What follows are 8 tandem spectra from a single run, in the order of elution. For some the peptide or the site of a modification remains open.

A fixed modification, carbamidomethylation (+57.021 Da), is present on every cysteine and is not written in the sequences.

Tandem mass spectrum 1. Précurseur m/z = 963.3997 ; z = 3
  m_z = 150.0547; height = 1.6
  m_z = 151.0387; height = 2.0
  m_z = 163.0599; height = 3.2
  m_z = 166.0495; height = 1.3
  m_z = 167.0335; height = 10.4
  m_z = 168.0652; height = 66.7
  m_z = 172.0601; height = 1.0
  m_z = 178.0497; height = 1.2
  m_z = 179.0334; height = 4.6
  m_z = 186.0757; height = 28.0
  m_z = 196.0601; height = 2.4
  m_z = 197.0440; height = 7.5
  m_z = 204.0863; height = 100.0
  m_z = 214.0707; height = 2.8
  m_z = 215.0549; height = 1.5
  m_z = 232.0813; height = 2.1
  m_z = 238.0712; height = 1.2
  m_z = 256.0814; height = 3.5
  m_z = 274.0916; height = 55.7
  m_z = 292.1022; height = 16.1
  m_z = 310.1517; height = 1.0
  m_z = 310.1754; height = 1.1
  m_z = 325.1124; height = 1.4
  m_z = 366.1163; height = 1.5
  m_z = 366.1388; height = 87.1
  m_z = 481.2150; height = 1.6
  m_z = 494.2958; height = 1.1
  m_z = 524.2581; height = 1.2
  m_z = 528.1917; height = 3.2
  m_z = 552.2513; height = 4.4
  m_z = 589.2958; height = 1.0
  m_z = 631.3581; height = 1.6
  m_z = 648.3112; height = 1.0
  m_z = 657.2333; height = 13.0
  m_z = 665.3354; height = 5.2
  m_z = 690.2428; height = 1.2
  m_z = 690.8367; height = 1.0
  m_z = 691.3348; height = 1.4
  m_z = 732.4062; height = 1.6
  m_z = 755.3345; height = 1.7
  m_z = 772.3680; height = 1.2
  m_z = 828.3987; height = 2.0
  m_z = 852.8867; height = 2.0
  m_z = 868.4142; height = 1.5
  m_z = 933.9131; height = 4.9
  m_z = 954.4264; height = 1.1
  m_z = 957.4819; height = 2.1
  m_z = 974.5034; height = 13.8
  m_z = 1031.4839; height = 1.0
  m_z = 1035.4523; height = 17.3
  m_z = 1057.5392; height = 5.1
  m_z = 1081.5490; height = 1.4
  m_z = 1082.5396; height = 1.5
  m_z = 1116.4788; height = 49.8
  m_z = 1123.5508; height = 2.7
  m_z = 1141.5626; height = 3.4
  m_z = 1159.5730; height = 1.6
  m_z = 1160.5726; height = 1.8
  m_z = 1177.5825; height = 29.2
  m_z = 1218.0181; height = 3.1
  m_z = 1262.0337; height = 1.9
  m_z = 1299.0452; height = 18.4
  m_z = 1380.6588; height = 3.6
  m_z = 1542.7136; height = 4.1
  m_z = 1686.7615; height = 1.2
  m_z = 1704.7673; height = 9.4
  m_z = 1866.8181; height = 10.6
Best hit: N[Glycan:HexNAc4Hex5NeuAc1]QTHAIYK
Estimated probability: 0.90
Other contenders: none in contention
Labelled peaks: 168.0652 [ox HexNAc-2H2O], 186.0757 [ox HexNAc-H2O], 204.0863 [ox HexNAc], 274.0916 [ox NeuAc-H2O], 292.1022 [ox NeuAc], 310.1517 [int(THA)], 310.1754 [y2], 366.1388 [ox HexHexNAc], 481.2150 [b4], 494.2958 [y4], 524.2581 [a5], 528.1917 [ox Hex2HexNAc], 552.2513 [b5], 589.2958 [Y1 2+], 631.3581 [y5], 648.3112 [b6-NH3], 657.2333 [ox HexHexNAcNeuAc], 665.3354 [b6], 690.8367 [Y2 2+], 691.3348 [Y2 2+ isotope], 732.4062 [y6], 828.3987 [b7], 852.8867 [Y4 2+], 933.9131 [Y5 2+], 974.5034 [Y0], 1177.5825 [Y1], 1380.6588 [Y2], 1542.7136 [Y3], 1704.7673 [Y4], 1866.8181 [Y5]

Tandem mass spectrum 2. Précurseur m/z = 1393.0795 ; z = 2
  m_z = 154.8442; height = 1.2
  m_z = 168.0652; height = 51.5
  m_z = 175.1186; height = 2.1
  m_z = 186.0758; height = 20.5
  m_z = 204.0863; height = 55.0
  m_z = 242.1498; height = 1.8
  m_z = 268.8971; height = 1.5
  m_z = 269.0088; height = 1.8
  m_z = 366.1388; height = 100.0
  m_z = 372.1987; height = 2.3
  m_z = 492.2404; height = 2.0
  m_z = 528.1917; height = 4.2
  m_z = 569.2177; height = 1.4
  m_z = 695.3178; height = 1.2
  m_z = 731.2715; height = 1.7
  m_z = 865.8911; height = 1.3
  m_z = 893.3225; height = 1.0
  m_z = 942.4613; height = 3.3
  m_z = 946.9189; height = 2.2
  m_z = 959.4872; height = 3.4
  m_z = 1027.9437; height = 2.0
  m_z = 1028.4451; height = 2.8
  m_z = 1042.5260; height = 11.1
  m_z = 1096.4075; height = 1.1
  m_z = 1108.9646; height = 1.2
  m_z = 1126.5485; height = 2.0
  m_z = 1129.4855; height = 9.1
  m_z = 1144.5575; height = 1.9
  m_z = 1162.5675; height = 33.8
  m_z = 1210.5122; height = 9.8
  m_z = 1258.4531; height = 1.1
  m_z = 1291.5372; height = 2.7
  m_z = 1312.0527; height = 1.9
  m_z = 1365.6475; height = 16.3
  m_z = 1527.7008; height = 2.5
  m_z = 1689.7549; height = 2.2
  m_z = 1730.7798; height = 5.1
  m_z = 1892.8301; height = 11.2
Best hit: LQLSNDN[Glycan:HexNAc5Hex5]R
Estimated probability: 0.90
Other contenders: none in contention
Labelled peaks: 168.0652 [ox HexNAc-2H2O], 175.1186 [y1], 186.0758 [ox HexNAc-H2O], 204.0863 [ox HexNAc], 242.1498 [b2], 366.1388 [ox HexHexNAc], 528.1917 [ox Hex2HexNAc], 959.4872 [Y0], 1162.5675 [Y1], 1365.6475 [Y2], 1527.7008 [Y3], 1689.7549 [Y4]

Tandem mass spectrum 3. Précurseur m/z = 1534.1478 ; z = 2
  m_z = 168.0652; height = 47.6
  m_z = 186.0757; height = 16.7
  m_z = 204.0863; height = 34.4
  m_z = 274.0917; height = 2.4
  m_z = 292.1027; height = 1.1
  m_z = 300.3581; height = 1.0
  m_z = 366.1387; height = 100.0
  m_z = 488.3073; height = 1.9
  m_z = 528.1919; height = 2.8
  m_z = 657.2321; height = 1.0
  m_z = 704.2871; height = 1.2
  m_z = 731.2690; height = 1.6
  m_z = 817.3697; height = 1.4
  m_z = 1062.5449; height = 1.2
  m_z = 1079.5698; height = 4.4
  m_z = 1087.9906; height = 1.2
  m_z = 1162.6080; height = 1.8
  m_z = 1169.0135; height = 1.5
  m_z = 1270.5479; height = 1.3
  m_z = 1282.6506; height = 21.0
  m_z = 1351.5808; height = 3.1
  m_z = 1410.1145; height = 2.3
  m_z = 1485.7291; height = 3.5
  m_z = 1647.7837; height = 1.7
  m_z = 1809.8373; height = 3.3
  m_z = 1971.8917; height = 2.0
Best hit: none found

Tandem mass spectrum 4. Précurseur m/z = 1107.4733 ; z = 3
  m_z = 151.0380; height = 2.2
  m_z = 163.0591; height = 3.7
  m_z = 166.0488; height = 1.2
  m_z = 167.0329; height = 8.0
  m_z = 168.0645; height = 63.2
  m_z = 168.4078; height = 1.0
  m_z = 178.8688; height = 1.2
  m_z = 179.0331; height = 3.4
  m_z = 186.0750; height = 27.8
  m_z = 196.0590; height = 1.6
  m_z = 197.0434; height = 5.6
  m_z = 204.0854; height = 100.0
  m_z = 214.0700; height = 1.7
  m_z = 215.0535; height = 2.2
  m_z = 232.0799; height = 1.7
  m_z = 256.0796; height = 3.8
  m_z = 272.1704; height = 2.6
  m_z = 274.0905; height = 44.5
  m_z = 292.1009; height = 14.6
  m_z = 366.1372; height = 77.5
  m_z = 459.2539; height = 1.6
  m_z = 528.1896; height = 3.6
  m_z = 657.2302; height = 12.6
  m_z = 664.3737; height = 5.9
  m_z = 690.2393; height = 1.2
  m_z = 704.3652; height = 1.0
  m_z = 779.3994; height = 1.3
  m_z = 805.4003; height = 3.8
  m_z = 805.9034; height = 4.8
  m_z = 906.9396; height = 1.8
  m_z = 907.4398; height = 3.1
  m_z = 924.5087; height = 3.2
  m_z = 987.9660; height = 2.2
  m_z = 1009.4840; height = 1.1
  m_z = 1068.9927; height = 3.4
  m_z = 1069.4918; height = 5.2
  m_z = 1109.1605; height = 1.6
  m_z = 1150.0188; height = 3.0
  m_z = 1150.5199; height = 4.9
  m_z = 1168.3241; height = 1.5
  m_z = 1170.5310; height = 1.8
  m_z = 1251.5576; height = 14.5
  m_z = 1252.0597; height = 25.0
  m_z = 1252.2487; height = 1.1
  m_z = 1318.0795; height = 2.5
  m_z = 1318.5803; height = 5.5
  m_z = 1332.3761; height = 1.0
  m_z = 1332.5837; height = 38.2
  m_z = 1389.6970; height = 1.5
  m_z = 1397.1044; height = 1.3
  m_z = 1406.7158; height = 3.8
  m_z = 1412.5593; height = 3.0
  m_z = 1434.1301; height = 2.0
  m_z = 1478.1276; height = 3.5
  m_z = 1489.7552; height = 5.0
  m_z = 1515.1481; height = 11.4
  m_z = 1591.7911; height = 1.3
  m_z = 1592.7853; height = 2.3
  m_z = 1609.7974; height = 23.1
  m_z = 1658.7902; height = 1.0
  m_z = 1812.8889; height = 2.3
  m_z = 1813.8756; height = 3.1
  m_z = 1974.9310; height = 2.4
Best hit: GLN[Glycan:HexNAc4Hex5NeuAc1]LTEDTYKPR
Estimated probability: 0.90
Other contenders: none in contention
Labelled peaks: 168.0645 [ox HexNAc-2H2O], 186.0750 [ox HexNAc-H2O], 204.0854 [ox HexNAc], 272.1704 [y2], 274.0905 [ox NeuAc-H2O], 292.1009 [ox NeuAc], 366.1372 [ox HexHexNAc], 528.1896 [ox Hex2HexNAc], 657.2302 [ox HexHexNAcNeuAc], 664.3737 [y5], 779.3994 [y6], 805.4003 [Y1 2+], 805.9034 [Y1 2+ isotope], 906.9396 [Y2 2+], 907.4398 [Y2 2+ isotope], 987.9660 [Y3 2+], 1009.4840 [y8], 1068.9927 [Y4 2+], 1069.4918 [Y4 2+ isotope], 1150.0188 [Y5 2+], 1150.5199 [Y5 2+ isotope], 1406.7158 [Y0], 1609.7974 [Y1], 1812.8889 [Y2], 1974.9310 [Y3]

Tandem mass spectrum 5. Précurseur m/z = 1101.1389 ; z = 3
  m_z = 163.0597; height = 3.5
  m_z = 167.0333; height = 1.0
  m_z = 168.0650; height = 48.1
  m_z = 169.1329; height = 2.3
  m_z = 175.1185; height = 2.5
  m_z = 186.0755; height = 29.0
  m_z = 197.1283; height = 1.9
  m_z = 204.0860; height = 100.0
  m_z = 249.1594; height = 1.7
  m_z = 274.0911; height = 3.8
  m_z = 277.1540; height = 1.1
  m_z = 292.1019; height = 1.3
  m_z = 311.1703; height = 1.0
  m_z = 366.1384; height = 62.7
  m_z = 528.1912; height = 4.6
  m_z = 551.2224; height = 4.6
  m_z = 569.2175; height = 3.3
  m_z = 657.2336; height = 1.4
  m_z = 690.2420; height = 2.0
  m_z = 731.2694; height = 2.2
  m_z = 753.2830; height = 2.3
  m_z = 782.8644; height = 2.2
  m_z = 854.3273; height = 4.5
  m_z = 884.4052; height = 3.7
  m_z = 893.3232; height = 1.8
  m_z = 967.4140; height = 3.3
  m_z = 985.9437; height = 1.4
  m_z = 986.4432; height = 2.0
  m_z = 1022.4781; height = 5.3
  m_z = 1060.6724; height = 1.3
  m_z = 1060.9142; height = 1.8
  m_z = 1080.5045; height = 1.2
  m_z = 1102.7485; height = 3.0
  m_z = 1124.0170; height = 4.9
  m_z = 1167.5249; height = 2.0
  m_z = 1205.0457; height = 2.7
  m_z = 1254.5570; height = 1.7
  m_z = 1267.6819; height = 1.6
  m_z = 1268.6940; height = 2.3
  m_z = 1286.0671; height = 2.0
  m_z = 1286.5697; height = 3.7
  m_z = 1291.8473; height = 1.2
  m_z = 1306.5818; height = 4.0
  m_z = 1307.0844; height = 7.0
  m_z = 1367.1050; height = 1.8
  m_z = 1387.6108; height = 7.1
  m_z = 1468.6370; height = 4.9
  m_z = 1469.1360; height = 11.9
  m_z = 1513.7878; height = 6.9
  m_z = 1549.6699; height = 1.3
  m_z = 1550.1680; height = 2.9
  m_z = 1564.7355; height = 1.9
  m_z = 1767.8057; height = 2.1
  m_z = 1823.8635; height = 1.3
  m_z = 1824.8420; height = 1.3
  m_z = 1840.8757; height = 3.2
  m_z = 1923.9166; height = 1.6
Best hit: YLPVNSSLLTSDCSER, glycosylated (about 1461 Da of glycan, composition uncertain)
Estimated probability: 0.90
Other contenders: none in contention
Labelled peaks: 168.0650 [ox HexNAc-2H2O], 169.1329 [int(PV-CO)], 175.1185 [y1], 186.0755 [ox HexNAc-H2O], 197.1283 [int(PV)], 204.0860 [ox HexNAc], 249.1594 [a2], 277.1540 [b2], 311.1703 [int(PVN)], 366.1384 [ox HexHexNAc], 528.1912 [ox Hex2HexNAc], 551.2224 [y4], 753.2830 [y6], 782.8644 [y14 2+], 854.3273 [y7], 967.4140 [y8], 1022.4781 [Y1 2+], 1080.5045 [y9], 1124.0170 [Y2 2+], 1167.5249 [y10], 1205.0457 [Y3 2+], 1254.5570 [y11], 1286.0671 [Y4 2+], 1286.5697 [Y4 2+ isotope], 1367.1050 [Y5 2+], 1564.7355 [y14], 1840.8757 [Y0]

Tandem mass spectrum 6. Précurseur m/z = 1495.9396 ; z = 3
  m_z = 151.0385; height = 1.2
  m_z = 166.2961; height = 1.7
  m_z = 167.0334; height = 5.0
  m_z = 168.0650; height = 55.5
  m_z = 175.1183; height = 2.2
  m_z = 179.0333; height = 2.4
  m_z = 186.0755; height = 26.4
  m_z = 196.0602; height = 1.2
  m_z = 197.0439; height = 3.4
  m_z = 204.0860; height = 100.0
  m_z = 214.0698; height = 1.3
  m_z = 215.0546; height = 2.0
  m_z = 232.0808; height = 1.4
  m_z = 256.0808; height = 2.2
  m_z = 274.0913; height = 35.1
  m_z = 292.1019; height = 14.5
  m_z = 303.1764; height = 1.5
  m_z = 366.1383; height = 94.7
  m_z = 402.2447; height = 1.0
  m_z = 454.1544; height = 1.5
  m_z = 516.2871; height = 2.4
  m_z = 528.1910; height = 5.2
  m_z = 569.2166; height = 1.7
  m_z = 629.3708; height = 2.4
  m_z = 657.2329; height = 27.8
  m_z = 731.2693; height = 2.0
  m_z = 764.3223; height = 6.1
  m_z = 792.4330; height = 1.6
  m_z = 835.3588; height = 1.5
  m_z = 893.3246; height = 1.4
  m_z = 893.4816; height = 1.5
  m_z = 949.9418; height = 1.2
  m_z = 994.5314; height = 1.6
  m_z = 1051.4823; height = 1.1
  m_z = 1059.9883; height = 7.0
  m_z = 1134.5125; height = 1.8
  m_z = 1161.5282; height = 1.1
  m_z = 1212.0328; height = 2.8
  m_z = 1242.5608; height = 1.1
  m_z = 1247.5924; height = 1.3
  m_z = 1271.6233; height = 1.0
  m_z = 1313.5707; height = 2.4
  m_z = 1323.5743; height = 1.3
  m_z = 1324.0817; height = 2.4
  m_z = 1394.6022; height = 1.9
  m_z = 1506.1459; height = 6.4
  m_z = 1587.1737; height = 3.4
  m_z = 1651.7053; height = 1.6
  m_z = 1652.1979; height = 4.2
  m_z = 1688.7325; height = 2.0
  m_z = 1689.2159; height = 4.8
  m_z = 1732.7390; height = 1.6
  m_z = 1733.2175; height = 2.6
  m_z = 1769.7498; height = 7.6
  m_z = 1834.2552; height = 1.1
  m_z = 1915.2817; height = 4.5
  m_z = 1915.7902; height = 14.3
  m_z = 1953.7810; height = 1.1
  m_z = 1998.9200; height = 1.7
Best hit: GDHNDSYALLGELAPCGSTDK, glycosylated (about 2264 Da of glycan, composition uncertain), taking the precursor as the M+2 isotope peak
Estimated probability: 0.90
Other contenders: none in contention
Labelled peaks: 168.0650 [ox HexNAc-2H2O], 186.0755 [ox HexNAc-H2O], 204.0860 [ox HexNAc], 292.1019 [b3-H2O], 366.1383 [ox HexHexNAc], 528.1910 [ox Hex2HexNAc], 764.3223 [y7], 835.3588 [y8], 1134.5125 [y11], 1212.0328 [Y1 2+], 1247.5924 [y12], 1313.5707 [Y2 2+], 1394.6022 [Y3 2+]

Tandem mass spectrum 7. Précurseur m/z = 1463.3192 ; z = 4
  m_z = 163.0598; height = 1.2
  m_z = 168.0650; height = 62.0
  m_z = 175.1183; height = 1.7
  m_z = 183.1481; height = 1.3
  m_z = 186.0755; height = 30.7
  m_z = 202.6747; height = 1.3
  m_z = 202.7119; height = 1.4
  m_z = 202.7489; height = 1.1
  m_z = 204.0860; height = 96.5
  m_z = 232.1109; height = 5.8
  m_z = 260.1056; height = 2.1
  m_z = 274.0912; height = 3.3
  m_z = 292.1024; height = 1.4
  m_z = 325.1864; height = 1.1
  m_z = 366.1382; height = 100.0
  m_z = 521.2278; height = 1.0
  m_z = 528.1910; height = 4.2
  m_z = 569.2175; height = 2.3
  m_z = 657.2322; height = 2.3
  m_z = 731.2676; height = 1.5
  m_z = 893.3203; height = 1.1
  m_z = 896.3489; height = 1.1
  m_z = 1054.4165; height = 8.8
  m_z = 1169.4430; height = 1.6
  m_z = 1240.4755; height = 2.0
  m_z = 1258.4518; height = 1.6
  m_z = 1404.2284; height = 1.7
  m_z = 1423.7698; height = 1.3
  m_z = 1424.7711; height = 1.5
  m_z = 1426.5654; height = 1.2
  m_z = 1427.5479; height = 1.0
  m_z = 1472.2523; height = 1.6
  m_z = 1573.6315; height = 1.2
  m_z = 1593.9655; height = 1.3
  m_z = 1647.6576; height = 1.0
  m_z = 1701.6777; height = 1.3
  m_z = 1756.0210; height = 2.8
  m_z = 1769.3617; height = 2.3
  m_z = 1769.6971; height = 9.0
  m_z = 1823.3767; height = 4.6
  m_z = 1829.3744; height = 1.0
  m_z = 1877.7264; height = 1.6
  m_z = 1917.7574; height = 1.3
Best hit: no reliable match

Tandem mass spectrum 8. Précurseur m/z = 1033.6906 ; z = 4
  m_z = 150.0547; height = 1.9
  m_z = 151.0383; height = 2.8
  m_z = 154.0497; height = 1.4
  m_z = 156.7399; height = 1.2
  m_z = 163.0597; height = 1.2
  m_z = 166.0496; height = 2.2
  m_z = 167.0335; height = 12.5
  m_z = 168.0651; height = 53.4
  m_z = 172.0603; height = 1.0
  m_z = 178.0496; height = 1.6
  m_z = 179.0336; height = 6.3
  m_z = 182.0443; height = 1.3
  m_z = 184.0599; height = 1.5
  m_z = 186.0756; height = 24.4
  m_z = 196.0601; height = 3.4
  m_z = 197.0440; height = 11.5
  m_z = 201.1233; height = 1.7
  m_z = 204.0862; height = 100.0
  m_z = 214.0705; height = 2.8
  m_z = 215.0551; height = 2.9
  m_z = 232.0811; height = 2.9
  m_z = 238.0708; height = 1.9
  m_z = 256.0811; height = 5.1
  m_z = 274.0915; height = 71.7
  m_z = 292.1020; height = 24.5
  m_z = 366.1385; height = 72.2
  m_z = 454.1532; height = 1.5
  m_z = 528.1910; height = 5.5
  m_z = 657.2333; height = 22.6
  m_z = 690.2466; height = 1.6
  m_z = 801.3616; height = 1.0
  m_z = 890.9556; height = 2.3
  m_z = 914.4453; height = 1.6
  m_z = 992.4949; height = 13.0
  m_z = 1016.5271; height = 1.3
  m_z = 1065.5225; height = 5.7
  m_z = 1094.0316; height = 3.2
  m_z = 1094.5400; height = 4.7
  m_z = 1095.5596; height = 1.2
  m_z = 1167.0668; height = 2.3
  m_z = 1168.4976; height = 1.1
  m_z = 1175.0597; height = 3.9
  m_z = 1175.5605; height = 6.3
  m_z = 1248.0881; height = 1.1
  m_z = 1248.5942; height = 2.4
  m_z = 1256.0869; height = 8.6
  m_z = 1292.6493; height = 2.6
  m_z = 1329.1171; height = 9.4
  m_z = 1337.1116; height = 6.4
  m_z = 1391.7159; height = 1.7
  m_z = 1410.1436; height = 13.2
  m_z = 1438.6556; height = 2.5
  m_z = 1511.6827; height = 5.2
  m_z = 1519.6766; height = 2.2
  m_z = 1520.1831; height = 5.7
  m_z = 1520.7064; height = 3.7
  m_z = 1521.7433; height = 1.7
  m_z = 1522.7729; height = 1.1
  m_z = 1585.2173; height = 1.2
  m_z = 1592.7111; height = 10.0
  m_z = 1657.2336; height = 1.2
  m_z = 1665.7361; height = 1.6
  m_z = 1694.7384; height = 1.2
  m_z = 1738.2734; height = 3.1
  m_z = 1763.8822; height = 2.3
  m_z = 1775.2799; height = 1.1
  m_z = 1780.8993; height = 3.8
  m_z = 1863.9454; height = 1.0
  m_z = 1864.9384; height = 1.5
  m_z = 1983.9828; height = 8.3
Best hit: DLQSLEDILHQVEN[Glycan:HexNAc4Hex5Fuc1NeuAc2]K
Estimated probability: 0.90
Other contenders: none in contention
Labelled peaks: 168.0651 [ox HexNAc-2H2O], 186.0756 [ox HexNAc-H2O], 201.1233 [a2], 204.0862 [ox HexNAc], 274.0915 [ox NeuAc-H2O], 292.1020 [ox NeuAc], 366.1385 [ox HexHexNAc], 528.1910 [ox Hex2HexNAc], 657.2333 [ox HexHexNAcNeuAc], 801.3616 [b7], 890.9556 [Y0 2+], 914.4453 [b8], 992.4949 [Y1 2+], 1065.5225 [Y1+Fuc 2+], 1094.0316 [Y2 2+], 1094.5400 [Y2 2+ isotope], 1167.0668 [Y2+Fuc 2+], 1175.0597 [Y3 2+], 1175.5605 [Y3 2+ isotope], 1256.0869 [Y4 2+], 1292.6493 [b11], 1337.1116 [Y5 2+], 1391.7159 [b12], 1780.8993 [Y0], 1983.9828 [Y1]

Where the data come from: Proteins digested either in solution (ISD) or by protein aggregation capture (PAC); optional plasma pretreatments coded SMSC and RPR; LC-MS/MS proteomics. Proteolytic enzyme: trypsin. Ion dissociation was performed by HCD.